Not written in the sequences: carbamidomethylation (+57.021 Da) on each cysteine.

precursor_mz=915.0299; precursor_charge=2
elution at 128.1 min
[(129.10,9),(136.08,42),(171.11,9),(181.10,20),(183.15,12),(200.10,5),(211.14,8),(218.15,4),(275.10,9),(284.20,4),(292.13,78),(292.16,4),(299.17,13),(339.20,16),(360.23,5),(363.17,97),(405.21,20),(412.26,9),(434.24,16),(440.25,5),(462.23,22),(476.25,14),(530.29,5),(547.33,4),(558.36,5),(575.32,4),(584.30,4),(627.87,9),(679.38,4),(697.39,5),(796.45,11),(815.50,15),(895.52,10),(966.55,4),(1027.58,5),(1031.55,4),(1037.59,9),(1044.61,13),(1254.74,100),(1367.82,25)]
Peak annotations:
218.15  y2 +AK
360.23  y4 +AA
558.36  y6 +VV
815.50  y9 +GSI
1044.61  y11 +QT
1254.74  y13 +PI
627.87  y13++
1367.82  y14 +L
292.13  b2 +YQ
363.17  b3 +A
462.23  b4 +V
575.32  b5 +L
129.10  y1-H2O
1027.58  y11-NH3
275.10  b2-NH3
434.24  a4
547.33  a5
171.11  internal-AV
183.15  internal-LP-CO
200.10  internal-QA
211.14  internal-LP
284.20  internal-AVL
299.17  internal-QAV
339.20  internal-PIQ
412.26  internal-QAVL
440.25  internal-PIQT
584.30  internal-PIQTGS
136.08  Y immonium
Sequence: YQAVLPIQTGSIVVAAAK (firm)
Modified residues: none
Theoretical neutral mass: 1828.0458 Da
Mass error: -0.3 ppm
Explained intensity: 83%
Protein match: Male-specific lethal 1 homolog (Msl1, Q6PDM1)
Protein's organism: Mus musculus
Precursor neutral mass: 1828.045 Da
Residues whose order the peaks leave open: Y1-Q2, P6-I7, Q8-T9, G10-I12, A17-K18

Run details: Species: Mus musculus. Digestion: trypsin. Measured on Q Exactive Plus.